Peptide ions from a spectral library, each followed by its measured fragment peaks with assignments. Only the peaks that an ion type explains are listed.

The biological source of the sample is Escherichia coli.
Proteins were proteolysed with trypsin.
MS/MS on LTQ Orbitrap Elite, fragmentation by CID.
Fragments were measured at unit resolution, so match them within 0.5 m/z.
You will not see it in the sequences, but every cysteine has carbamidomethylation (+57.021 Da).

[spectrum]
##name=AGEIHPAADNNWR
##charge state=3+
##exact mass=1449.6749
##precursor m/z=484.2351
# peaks
1) m/z 175.03 I 21 = y1
2) m/z 240.07 I 12 = b3-H2O
3) m/z 258.14 I 100 = b3
4) m/z 361.28 I 47 = y2
5) m/z 475.16 I 62 = y3
6) m/z 508.29 I 49 = b5
7) m/z 509.26 I 17 = b5 iso1
8) m/z 589.30 I 34 = y4
9) m/z 590.24 I 11 = y4 iso1
10) m/z 597.60 I 10 = y10++
11) m/z 661.78 I 51 = y11++
12) m/z 676.23 I 35 = b7
13) m/z 690.53 I 35 = y12++
14) m/z 704.38 I 11 = y5
15) m/z 775.33 I 29 = y6
16) m/z 943.46 I 17 = y8
Confidence: 0.99

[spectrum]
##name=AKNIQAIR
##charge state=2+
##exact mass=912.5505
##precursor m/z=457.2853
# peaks
1) m/z 158.07 I 12 = y1-NH3
2) m/z 174.98 I 41 = y1
3) m/z 182.05 I 5 = b2-H2O
4) m/z 183.04 I 12 = b2-NH3
5) m/z 199.96 I 71 = b2
6) m/z 286.10 I 13 = a3
7) m/z 288.06 I 15 = y2
8) m/z 296.09 I 8 = b3-H2O
9) m/z 314.02 I 15 = b3
10) m/z 359.14 I 20 = y3
11) m/z 410.23 I 9 = b4-NH3
12) m/z 427.23 I 20 = b4
13) m/z 487.19 I 54 = y4
14) m/z 488.31 I 10 = y4 iso1
15) m/z 555.17 I 3 = b5
16) m/z 600.32 I 36 = y5
17) m/z 609.25 I 3 = b6-NH3
18) m/z 697.33 I 2 = y6-NH3
19) m/z 714.33 I 100 = y6
20) m/z 715.35 I 34 = y6 iso1
21) m/z 739.34 I 7 = b7
Confidence: 0.99

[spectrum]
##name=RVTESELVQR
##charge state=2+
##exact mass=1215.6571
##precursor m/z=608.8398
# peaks
1) m/z 174.94 I 32 = y1
2) m/z 239.03 I 52 = b2-NH3
3) m/z 256.19 I 59 = b2
4) m/z 285.09 I 46 = y2-H2O
5) m/z 303.35 I 31 = y2
6) m/z 385.26 I 16 = y3-NH3
7) m/z 486.16 I 92 = b4
8) m/z 515.31 I 100 = y4
9) m/z 573.11 I 41 = b5
10) m/z 599.82 I 43 = p-H2O++
11) m/z 702.13 I 32 = b6
12) m/z 731.32 I 24 = y6
13) m/z 815.54 I 37 = b7
14) m/z 896.42 I 26 = b8-H2O
15) m/z 1042.61 I 35 = b9
Confidence: 0.99